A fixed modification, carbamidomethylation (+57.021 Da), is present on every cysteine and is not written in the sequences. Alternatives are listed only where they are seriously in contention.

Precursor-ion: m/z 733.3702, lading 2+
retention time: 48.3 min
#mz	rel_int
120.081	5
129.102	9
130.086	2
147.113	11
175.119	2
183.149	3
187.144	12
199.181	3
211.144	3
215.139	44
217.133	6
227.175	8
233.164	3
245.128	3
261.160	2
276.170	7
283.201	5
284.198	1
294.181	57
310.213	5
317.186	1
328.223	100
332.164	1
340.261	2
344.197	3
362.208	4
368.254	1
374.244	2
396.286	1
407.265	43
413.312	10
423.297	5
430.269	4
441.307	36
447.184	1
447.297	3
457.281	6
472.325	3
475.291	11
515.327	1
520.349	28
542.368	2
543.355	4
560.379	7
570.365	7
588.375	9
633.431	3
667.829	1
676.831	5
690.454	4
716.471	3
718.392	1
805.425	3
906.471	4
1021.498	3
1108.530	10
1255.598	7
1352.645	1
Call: LPFSDTSMDAIIR
Match probability: 90%
Also possible: n/a
Mods: none | Elemental formula: C64H104N16O21S | Monoisotopic mass: 1464.7283 Da | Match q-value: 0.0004 | Protein: 23S rRNA (guanine(745)-N(1))-methyltransferase (rlmA, P36999) | Observed mass: 1464.726 Da
Fragment assignments:
| m/z | ion |
|---|---|
| 1108.530 | y10 |
| 1255.598 | y11 |
| 120.081 | immonium F |
| 676.831 | y12^2 |
| 906.471 | y8 |
| 183.149 | a2 |
| 211.144 | b2 |
| 1021.498 | y9 |
| 472.325 | y4 |
| 805.425 | y7 |
| 175.119 | y1 |
| 667.829 | y12-18^2 |
| 1352.645 | y12 |
| 718.392 | y6 |

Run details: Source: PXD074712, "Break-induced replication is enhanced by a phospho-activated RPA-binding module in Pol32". The study's record names Escherichia coli and Saccharomyces cerevisiae. The sample: material: recombinant Trx-Pol32 RBM (aa 248-264) fusion protein expressed in E. coli; treatment: in vitro kinase reaction with TAP-tagged Cdc5. enzyme=trypsin. For these measurements the instrument was Orbitrap Exploris 480 and fragmentation was done by HCD.